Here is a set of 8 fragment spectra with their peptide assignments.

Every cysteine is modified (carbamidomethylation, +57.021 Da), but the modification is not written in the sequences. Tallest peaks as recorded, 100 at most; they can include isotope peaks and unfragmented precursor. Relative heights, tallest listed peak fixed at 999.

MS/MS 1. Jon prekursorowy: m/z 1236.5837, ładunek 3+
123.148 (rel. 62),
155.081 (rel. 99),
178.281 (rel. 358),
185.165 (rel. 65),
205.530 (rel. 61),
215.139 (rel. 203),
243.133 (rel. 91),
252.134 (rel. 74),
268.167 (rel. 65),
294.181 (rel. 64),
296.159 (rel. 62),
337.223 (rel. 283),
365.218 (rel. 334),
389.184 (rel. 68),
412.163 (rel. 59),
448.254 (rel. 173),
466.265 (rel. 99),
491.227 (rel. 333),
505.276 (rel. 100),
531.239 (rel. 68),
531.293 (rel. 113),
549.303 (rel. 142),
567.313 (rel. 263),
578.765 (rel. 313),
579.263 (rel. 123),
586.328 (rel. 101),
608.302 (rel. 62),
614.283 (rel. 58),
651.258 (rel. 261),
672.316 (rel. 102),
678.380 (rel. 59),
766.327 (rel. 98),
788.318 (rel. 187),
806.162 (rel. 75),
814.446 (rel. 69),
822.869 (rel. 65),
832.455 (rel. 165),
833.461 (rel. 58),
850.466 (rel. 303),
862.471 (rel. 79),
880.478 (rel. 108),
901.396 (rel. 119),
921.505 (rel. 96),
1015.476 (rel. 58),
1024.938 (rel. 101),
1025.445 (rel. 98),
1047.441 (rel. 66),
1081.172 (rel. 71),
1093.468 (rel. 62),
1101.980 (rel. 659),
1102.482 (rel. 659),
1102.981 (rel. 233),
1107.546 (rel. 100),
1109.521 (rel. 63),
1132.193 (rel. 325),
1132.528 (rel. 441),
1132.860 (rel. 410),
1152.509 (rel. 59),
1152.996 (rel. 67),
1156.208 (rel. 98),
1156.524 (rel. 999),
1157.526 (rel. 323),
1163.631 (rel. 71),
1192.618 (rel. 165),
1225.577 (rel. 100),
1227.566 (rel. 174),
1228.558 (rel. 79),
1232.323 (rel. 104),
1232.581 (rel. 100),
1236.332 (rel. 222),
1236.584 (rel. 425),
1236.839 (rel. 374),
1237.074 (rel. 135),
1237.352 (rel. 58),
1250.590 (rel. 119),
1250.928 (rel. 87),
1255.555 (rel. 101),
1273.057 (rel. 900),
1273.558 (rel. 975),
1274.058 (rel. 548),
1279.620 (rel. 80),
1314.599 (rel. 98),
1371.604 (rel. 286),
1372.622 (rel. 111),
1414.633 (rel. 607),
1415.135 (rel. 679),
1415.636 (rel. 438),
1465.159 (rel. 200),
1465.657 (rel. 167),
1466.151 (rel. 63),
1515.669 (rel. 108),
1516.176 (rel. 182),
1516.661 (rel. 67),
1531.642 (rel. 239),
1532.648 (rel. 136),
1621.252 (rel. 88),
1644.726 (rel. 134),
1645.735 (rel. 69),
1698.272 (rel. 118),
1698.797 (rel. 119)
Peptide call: EIAPGPLTTPSVPGSTPGPCFLCGSAPGTLHCPSCK (0.99)
Modifications: only the fixed ones
Precursor mass error: +1.1 ppm
Explained intensity: 73%
Taxon: Homo sapiens
Annotation: 155.081 is int. PG, 215.139 is a2, 243.133 is b2, 252.134 is int. PGP, 268.167 is int. GPL, 296.159 is b3-H2O, 365.218 is int. PGPL, 412.163 is int. PGPC, 466.265 is int. PGPLT, 491.227 is y4, 567.313 is int. PGPLTT, 578.765 is y10^2+, 579.263 is y10^2+ 13C, 614.283 is y11^2+, 651.258 is y5, 672.316 is int. PGPCFL, 678.380 is b7, 766.327 is y14^2+, 788.318 is y6, 822.869 is y15^2+, 862.471 is b9-H2O, 880.478 is b9, 901.396 is y7, 1024.938 is y18^2+, 1025.445 is y18^2+ 13C, 1093.468 is y20-NH3^2+, 1101.980 is y20^2+, 1102.482 is y20^2+ 13C, 1102.981 is y20^2+ 13C2, 1132.193 is y33^3+, 1132.528 is y33^3+ 13C, 1132.860 is y33^3+ 13C2, 1152.509 is y21^2+, 1156.524 is y10, 1157.526 is y10 13C, 1163.631 is b12, 1227.566 is y11, 1228.558 is y11 13C, 1236.584 is parent^3+, 1273.057 is y24^2+, 1273.558 is y24^2+ 13C, 1274.058 is y24^2+ 13C2, 1314.599 is y12, 1371.604 is y13, 1414.633 is y27^2+, 1415.135 is y27^2+ 13C, 1415.636 is y27^2+ 13C2, 1465.159 is y28^2+, 1465.657 is y28^2+ 13C, 1466.151 is y28^2+ 13C2, 1515.669 is y29^2+, 1516.176 is y29^2+ 13C, 1531.642 is y14, 1532.648 is y14 13C, 1644.726 is y15, 1645.735 is y15 13C

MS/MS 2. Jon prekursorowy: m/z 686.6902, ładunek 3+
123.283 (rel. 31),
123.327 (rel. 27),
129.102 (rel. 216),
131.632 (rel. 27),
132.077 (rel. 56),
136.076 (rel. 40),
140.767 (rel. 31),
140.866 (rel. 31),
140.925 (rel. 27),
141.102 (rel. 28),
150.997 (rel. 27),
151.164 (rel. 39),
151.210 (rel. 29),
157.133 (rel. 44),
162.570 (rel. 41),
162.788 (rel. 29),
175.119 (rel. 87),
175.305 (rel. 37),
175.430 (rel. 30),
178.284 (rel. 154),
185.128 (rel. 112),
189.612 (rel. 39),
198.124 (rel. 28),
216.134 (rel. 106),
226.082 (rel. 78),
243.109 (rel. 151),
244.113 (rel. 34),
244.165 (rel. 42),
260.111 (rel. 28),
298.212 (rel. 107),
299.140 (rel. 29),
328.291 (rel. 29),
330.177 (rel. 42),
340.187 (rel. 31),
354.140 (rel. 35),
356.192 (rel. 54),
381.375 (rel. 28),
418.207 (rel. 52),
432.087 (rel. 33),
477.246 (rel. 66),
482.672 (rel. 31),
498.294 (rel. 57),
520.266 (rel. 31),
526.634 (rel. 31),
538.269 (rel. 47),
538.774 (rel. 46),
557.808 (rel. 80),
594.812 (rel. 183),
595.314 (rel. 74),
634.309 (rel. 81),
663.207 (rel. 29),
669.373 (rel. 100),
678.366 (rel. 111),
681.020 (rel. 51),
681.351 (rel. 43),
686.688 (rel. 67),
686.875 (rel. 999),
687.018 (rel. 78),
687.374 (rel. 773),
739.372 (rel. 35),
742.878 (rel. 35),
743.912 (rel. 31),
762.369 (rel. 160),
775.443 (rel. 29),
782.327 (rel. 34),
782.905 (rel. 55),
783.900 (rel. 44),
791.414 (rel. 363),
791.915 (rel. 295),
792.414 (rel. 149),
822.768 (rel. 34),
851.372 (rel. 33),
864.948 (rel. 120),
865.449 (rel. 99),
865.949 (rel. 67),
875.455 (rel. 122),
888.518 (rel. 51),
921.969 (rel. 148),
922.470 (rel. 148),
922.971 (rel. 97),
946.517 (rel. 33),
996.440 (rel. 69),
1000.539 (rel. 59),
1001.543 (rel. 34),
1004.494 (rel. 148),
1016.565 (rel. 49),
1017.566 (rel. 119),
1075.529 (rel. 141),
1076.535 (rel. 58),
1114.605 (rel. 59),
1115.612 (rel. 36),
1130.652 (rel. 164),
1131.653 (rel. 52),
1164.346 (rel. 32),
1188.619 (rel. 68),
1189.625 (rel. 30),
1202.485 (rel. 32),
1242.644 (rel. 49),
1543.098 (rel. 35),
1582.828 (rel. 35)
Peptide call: SKNFPLENQGVCRPNGLK (0.90)
Modifications: only the fixed ones
Precursor mass error: +0.5 ppm
Explained intensity: 29%
Taxon: Homo sapiens
Annotation: 129.102 is y1-H2O, 198.124 is b2-H2O, 216.134 is b2, 330.177 is b3, 340.187 is int. PLE, 477.246 is b4, 669.373 is b6-H2O, 681.020 is parent-NH3^3+, 681.351 is parent-NH3^3+ 13C, 686.688 is parent^3+, 687.018 is parent^3+ 13C, 782.905 is y14-NH3^2+, 791.414 is y14^2+, 791.915 is y14^2+ 13C, 792.414 is y14^2+ 13C2, 864.948 is y15^2+, 865.449 is y15^2+ 13C, 865.949 is y15^2+ 13C2, 921.969 is y16^2+, 922.470 is y16^2+ 13C, 922.971 is y16^2+ 13C2, 1000.539 is y9, 1001.543 is y9 13C, 1242.644 is y11

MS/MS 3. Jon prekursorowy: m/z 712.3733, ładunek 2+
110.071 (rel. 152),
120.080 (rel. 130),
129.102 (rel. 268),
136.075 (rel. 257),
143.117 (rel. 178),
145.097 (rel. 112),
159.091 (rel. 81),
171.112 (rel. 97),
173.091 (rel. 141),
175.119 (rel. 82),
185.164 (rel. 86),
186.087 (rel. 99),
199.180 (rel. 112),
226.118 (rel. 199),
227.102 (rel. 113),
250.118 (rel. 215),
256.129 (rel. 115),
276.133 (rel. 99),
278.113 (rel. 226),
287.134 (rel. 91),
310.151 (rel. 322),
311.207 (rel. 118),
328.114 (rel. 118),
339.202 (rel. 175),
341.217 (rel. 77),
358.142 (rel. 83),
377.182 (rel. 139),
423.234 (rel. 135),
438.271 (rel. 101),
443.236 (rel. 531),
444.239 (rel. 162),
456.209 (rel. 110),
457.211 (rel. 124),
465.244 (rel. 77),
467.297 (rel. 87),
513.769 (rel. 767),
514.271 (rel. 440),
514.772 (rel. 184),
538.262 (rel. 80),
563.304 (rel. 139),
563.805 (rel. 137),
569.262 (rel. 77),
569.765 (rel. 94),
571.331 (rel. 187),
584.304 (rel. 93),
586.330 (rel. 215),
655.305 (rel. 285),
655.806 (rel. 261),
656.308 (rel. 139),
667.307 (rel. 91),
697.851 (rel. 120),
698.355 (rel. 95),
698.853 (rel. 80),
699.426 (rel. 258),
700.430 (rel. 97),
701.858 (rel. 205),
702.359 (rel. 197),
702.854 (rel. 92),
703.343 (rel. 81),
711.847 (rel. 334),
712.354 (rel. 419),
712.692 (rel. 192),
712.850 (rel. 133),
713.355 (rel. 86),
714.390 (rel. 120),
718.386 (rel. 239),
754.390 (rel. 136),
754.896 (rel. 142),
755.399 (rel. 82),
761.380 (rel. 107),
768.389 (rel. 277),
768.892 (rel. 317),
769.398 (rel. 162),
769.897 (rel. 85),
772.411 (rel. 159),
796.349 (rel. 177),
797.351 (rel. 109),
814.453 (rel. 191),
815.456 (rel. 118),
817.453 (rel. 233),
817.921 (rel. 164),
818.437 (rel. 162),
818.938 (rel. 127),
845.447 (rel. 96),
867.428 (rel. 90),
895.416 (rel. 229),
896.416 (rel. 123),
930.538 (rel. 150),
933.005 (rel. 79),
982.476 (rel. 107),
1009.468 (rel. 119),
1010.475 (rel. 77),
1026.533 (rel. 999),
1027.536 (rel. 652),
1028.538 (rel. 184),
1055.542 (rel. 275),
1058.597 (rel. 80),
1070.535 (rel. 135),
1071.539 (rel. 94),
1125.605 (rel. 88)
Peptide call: SMFQLVAQTVGSR (0.90)
Modifications: none
Precursor mass error: +2.2 ppm
Explained intensity: 5%
Taxon: Homo sapiens
Annotation: 120.080 is imm F, 175.119 is y1, 718.386 is y7, 817.453 is y8, 930.538 is y9, 1058.597 is y10

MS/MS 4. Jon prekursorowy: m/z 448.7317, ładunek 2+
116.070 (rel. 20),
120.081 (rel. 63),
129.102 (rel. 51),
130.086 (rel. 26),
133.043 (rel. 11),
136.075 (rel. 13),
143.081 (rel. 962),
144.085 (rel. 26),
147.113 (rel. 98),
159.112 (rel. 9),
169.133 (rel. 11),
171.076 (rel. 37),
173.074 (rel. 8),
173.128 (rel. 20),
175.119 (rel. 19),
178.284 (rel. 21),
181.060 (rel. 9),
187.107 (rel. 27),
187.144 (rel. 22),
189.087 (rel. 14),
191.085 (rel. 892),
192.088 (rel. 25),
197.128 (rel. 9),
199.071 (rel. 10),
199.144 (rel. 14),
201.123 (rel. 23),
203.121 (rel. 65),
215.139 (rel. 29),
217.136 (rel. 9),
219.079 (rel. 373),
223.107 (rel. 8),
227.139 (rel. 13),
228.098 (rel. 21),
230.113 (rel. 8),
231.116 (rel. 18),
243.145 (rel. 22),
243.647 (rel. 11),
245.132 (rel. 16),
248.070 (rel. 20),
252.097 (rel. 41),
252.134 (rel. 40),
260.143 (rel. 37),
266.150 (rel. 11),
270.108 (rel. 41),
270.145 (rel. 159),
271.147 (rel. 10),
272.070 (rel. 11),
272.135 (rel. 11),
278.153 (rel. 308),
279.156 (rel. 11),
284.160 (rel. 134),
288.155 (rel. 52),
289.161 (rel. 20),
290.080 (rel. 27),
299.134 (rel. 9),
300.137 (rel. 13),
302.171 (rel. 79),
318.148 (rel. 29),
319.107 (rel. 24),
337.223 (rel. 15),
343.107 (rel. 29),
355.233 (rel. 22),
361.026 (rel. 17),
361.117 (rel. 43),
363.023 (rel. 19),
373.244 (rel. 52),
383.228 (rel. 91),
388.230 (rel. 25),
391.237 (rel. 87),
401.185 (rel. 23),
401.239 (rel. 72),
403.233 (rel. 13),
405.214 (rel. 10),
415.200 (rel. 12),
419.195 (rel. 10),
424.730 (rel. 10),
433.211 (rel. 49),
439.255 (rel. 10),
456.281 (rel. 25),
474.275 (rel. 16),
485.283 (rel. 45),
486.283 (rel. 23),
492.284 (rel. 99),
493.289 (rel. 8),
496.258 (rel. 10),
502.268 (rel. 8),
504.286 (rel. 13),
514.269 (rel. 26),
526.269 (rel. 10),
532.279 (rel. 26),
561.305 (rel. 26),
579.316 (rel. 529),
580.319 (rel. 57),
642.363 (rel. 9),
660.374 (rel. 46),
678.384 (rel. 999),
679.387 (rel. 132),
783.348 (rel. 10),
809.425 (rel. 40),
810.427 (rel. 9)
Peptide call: SMVSTIMK (0.99)
Modifications: none
Precursor mass error: -2.1 ppm
Explained intensity: 69%
Taxon: Homo sapiens
Annotation: 129.102 is y1-H2O, 130.086 is y1-NH3, 147.113 is y1, 159.112 is int. VS-CO, 171.076 is int. ST-H2O, 187.107 is int. VS, 187.144 is int. TI-CO, 189.087 is int. ST, 191.085 is a2, 192.088 is a2 13C, 197.128 is int. TI-H2O, 203.121 is int. MV-CO, 215.139 is int. TI, 217.136 is int. IM-CO, 219.079 is b2, 231.116 is int. MV, 245.132 is int. IM, 260.143 is y2-H2O, 270.145 is int. VST-H2O, 271.147 is int. VST-H2O 13C, 278.153 is y2, 279.156 is y2 13C, 284.160 is int. STI-H2O, 288.155 is int. VST, 289.161 is int. VST 13C, 300.137 is b3-H2O, 302.171 is int. STI, 318.148 is b3, 391.237 is y3, 401.239 is int. VSTI, 405.214 is y7^2+, 419.195 is int. MVST, 433.211 is int. STIM, 474.275 is y4-H2O, 492.284 is y4, 493.289 is y4 13C, 561.305 is y5-H2O, 579.316 is y5, 580.319 is y5 13C, 660.374 is y6-H2O, 678.384 is y6, 679.387 is y6 13C, 809.425 is y7, 810.427 is y7 13C

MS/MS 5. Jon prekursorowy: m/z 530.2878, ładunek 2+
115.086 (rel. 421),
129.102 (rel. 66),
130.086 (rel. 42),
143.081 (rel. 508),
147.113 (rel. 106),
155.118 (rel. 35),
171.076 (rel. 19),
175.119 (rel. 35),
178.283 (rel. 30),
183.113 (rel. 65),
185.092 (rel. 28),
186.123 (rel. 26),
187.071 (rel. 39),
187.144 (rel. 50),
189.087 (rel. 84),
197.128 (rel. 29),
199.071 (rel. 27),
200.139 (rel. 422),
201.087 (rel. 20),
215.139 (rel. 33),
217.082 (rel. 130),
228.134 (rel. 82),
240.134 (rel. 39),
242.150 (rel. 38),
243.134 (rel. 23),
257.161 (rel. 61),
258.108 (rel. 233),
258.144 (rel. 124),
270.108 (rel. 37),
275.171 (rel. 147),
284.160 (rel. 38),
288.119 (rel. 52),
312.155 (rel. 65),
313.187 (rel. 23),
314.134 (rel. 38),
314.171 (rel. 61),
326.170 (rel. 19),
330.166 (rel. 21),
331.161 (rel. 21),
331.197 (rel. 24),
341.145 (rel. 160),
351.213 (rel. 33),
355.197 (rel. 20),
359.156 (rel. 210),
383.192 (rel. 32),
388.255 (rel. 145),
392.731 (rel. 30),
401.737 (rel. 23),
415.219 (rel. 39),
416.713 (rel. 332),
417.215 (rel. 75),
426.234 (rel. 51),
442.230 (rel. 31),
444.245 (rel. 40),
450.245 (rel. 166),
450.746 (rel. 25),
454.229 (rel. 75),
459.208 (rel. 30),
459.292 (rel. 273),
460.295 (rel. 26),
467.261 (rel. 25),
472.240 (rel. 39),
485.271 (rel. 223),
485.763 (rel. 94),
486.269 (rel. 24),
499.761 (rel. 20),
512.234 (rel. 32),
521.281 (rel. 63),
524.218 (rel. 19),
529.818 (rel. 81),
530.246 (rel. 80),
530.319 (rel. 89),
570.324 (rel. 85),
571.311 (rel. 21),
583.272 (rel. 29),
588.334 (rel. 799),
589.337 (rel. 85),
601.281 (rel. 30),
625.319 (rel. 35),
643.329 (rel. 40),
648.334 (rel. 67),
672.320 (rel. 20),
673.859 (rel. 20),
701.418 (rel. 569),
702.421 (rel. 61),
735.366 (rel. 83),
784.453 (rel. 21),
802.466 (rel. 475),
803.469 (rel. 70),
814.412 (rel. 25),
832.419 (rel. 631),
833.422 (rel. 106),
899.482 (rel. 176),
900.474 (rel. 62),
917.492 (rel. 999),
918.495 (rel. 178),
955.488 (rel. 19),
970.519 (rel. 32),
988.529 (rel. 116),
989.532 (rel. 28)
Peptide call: AADTIEALQK (0.99)
Modifications: none
Precursor mass error: +0.2 ppm
Explained intensity: 72%
Taxon: Homo sapiens
Annotation: 115.086 is a2, 129.102 is y1-H2O, 130.086 is y1-NH3, 143.081 is b2, 147.113 is y1, 187.071 is int. AD, 187.144 is int. TI-CO, 189.087 is int. DT-CO, 197.128 is int. TI-H2O, 199.071 is int. DT-H2O, 201.087 is int. EA, 215.139 is int. TI, 217.082 is int. DT, 242.150 is int. LQ, 243.134 is int. IE, 257.161 is y2-H2O, 258.108 is b3, 258.144 is y2-NH3, 270.108 is int. ADT-H2O, 275.171 is y2, 288.119 is int. ADT, 312.155 is int. DTI-H2O, 313.187 is int. ALQ, 314.171 is int. IEA, 330.166 is int. DTI, 331.161 is a4, 341.145 is b4-H2O, 351.213 is y6^2+, 359.156 is b4, 388.255 is y3, 392.731 is y7-H2O^2+, 401.737 is y7^2+, 415.219 is int. TIEA, 442.230 is int. EALQ, 444.245 is a5, 450.245 is y8-H2O^2+, 450.746 is y8-H2O^2+ 13C, 454.229 is b5-H2O, 459.208 is int. DTIE, 459.292 is y4, 460.295 is y4 13C, 472.240 is b5, 485.763 is y9-H2O^2+, 486.269 is y9-H2O^2+ 13C, 521.281 is parent-H2O^2+, 570.324 is y5-H2O, 571.311 is y5-NH3, 583.272 is b6-H2O, 588.334 is y5, 589.337 is y5 13C, 601.281 is b6, 672.320 is b7, 701.418 is y6, 702.421 is y6 13C, 784.453 is y7-H2O, 802.466 is y7, 803.469 is y7 13C, 899.482 is y8-H2O, 900.474 is y8-NH3, 917.492 is y8, 918.495 is y8 13C, 970.519 is y9-H2O, 988.529 is y9, 989.532 is y9 13C

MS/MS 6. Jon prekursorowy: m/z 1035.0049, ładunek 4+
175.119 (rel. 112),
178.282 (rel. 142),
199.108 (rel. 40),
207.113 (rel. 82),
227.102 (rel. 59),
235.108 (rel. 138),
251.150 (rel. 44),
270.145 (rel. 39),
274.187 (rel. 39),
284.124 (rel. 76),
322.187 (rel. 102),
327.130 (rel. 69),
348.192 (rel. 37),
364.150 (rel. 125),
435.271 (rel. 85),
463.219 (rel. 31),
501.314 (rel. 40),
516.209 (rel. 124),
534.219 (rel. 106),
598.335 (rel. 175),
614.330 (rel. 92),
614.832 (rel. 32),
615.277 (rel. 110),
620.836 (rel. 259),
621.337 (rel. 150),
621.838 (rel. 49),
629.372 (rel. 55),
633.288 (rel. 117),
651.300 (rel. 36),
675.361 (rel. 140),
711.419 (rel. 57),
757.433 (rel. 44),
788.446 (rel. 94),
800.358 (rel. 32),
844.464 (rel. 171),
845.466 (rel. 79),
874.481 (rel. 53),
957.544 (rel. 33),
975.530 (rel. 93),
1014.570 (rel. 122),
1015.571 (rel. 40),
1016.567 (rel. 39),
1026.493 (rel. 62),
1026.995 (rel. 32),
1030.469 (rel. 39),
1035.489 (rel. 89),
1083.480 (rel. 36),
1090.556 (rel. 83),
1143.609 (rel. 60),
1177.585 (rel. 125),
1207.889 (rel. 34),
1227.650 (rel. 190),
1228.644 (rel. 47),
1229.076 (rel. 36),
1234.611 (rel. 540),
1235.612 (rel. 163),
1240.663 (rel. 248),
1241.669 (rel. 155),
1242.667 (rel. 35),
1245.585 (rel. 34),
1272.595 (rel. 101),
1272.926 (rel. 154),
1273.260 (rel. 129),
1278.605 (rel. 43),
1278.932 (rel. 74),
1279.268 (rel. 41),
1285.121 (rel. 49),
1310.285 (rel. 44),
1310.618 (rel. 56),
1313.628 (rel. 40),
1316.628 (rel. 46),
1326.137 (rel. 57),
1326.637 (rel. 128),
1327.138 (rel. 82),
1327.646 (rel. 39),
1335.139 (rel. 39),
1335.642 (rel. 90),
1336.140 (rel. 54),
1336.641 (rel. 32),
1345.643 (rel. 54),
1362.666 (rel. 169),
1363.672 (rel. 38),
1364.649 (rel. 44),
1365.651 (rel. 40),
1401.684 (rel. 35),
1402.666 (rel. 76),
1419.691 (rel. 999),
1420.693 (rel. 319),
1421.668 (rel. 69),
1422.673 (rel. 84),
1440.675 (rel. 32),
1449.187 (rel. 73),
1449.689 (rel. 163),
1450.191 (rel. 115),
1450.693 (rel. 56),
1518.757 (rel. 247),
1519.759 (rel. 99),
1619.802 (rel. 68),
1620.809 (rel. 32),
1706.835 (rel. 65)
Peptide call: SSLEEEQNLFIDVDCKHPEAILTPMPEGLSQQQVVR (0.90)
Modifications: only the fixed ones
Precursor mass error: -7.0 ppm
Explained intensity: 29%
Taxon: Homo sapiens
Annotation: 175.119 is y1, 270.145 is b3-H2O, 274.187 is y2, 284.124 is int. PEG, 501.314 is y4, 620.836 is y11^2+, 621.337 is y11^2+ 13C, 621.838 is y11^2+ 13C2, 629.372 is y5, 757.433 is y6, 844.464 is y7, 845.466 is y7 13C, 957.544 is y8, 1014.570 is y9, 1015.571 is y9 13C, 1016.567 is y9 13C2, 1030.469 is b9, 1143.609 is y10, 1240.663 is y11, 1241.669 is y11 13C, 1242.667 is y11 13C2, 1326.137 is b23-H2O^2+, 1326.637 is b23-NH3^2+, 1327.138 is b23-NH3^2+ 13C, 1327.646 is b23-NH3^2+ 13C2, 1335.139 is b23^2+, 1335.642 is b23^2+ 13C, 1336.140 is b23^2+ 13C2, 1336.641 is b23^2+ 13C3, 1440.675 is b25-NH3^2+, 1449.187 is b25^2+, 1449.689 is b25^2+ 13C, 1450.191 is b25^2+ 13C2, 1450.693 is b25^2+ 13C3

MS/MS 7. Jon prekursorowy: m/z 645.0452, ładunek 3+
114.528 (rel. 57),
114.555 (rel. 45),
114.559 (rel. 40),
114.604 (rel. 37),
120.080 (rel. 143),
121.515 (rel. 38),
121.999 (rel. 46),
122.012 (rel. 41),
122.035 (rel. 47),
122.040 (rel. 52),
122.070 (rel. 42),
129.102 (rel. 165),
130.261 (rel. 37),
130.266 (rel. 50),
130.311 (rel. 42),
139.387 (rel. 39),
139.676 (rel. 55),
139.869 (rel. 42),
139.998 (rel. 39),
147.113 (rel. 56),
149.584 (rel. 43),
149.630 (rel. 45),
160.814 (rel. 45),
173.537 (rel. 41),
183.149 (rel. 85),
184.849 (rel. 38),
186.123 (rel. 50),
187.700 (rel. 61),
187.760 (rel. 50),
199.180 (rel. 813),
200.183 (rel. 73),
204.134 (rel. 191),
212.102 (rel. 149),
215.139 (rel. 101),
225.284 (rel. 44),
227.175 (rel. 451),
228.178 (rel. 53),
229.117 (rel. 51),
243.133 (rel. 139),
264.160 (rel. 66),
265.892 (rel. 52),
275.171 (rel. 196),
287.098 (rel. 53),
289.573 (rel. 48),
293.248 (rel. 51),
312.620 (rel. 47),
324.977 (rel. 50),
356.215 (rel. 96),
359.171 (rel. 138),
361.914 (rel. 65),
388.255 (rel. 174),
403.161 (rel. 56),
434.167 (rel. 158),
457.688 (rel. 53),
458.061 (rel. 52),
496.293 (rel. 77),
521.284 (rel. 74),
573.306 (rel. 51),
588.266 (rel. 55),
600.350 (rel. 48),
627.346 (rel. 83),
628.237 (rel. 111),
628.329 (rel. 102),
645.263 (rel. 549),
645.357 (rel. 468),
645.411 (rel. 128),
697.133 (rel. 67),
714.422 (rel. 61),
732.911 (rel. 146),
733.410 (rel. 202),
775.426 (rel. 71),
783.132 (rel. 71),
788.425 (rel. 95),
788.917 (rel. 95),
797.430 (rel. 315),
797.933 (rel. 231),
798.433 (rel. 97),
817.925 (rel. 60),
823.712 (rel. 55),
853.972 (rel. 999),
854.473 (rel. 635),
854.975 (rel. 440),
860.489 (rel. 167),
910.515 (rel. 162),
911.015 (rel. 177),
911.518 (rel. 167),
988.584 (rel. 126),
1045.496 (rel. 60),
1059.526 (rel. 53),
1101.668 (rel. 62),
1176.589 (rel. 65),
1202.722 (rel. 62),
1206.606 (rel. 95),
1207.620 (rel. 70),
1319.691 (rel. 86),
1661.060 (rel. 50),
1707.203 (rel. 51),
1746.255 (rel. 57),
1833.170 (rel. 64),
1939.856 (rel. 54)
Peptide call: ILIEFDTLKEMVILAGK (0.90)
Modifications: none
Precursor mass error: +6.8 ppm
Explained intensity: 58%
Taxon: Homo sapiens
Annotation: 120.080 is imm F, 129.102 is y1-H2O, 147.113 is y1, 186.123 is y2-H2O, 199.180 is a2, 200.183 is a2 13C, 204.134 is y2, 215.139 is int. TL, 227.175 is b2, 228.178 is b2 13C, 243.133 is int. IE, 275.171 is y3, 356.215 is int. LIE, 388.255 is y4, 714.422 is y7-NH3, 732.911 is y13^2+, 733.410 is y13^2+ 13C, 788.425 is y14-H2O^2+, 788.917 is y14-NH3^2+, 797.430 is y14^2+, 797.933 is y14^2+ 13C, 798.433 is y14^2+ 13C2, 853.972 is y15^2+, 854.473 is y15^2+ 13C, 854.975 is y15^2+ 13C2, 860.489 is y8, 910.515 is y16^2+, 911.015 is y16^2+ 13C, 911.518 is y16^2+ 13C2, 988.584 is y9, 1101.668 is y10, 1202.722 is y11

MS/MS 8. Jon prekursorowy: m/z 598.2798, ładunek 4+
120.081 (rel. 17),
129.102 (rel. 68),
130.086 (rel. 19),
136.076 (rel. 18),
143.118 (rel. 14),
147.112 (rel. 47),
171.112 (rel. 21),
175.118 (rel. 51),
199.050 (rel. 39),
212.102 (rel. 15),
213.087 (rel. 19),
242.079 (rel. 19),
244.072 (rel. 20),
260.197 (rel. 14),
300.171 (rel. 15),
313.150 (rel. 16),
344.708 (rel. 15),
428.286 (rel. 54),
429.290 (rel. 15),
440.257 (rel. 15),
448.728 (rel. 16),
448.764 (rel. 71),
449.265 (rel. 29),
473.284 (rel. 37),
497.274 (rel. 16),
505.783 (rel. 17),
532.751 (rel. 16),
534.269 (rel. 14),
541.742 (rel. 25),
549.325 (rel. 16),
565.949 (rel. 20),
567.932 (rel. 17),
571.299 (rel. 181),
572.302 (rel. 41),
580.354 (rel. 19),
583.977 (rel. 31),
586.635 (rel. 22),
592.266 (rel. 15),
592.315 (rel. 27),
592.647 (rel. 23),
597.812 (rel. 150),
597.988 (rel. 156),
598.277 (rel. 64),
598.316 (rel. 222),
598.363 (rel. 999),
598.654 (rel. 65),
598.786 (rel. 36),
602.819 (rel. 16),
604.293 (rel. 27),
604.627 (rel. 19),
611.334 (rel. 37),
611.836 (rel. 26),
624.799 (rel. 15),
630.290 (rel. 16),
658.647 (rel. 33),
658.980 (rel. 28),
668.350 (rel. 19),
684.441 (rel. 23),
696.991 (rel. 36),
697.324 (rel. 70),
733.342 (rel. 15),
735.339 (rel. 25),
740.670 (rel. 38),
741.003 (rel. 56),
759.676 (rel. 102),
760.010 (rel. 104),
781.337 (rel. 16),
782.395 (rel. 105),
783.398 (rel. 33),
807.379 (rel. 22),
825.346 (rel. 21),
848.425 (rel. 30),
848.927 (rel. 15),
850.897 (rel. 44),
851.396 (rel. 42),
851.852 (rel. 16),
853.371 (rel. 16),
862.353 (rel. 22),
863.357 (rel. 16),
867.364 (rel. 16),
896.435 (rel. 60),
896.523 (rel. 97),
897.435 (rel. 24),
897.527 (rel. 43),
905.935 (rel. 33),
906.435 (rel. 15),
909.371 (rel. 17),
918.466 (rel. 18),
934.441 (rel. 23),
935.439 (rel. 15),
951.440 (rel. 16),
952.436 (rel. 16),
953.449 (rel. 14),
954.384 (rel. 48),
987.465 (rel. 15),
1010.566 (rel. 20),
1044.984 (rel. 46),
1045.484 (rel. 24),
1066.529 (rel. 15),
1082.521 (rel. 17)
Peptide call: LGMDYDGRPHCGLDDSKNIAR (0.99)
Modifications: only the fixed ones
Precursor mass error: -0.1 ppm
Explained intensity: 22%
Taxon: Homo sapiens
Annotation: 136.076 is imm Y, 143.118 is a2, 171.112 is b2, 175.118 is y1, 344.708 is y6^2+, 473.284 is y4, 565.949 is y15^3+, 598.277 is parent^4+, 604.293 is y16^3+, 604.627 is y16^3+ 13C, 624.799 is y11^2+, 658.647 is y17^3+, 658.980 is y17^3+ 13C, 696.991 is y18^3+, 697.324 is y18^3+ 13C, 733.342 is y13-NH3^2+, 740.670 is y19^3+, 741.003 is y19^3+ 13C, 759.676 is y20^3+, 760.010 is y20^3+ 13C, 848.425 is y15^2+, 848.927 is y15^2+ 13C, 851.852 is b15^2+, 905.935 is y16^2+, 906.435 is y16^2+ 13C, 918.466 is y8, 987.465 is y17^2+, 1044.984 is y18^2+, 1045.484 is y18^2+ 13C

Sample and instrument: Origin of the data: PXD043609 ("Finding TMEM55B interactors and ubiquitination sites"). The biological material was derived from Homo sapiens. For digestion, trypsin was used. MS/MS on Orbitrap Fusion Lumos, fragmentation by HCD.